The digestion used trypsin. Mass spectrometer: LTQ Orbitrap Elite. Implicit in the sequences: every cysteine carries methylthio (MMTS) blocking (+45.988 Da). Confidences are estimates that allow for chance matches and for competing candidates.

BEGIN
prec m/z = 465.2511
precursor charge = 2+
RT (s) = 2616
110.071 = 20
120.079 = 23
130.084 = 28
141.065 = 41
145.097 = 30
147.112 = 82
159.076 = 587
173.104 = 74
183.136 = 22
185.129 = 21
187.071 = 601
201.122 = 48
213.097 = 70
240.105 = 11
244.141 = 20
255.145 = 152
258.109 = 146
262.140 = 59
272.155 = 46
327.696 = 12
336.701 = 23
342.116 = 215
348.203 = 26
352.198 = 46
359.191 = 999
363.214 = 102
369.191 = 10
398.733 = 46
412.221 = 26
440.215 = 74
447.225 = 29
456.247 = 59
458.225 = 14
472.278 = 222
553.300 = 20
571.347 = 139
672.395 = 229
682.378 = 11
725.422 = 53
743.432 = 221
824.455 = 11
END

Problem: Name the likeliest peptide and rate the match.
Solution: DAATVIPDK, very strong, 99%

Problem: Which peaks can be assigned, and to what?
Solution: 147.112 [y1], 262.140 [y2], 359.191 [y3], 472.278 [y4], 571.347 [y5], 672.395 [y6], 336.701 [y6++], 743.432 [y7], 187.071 [b2], 258.109 [b3], 458.225 [b5], 130.084 [y1-NH3], 327.696 [y6-H2O++], 725.422 [y7-H2O], 363.214 [y7-H2O++], 398.733 [y8-H2O++], 440.215 [b5-H2O], 553.300 [b6-H2O], 159.076 [a2], 456.247 [precursor-H2O++], 201.122 [TV internal]

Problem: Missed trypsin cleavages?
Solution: No, none.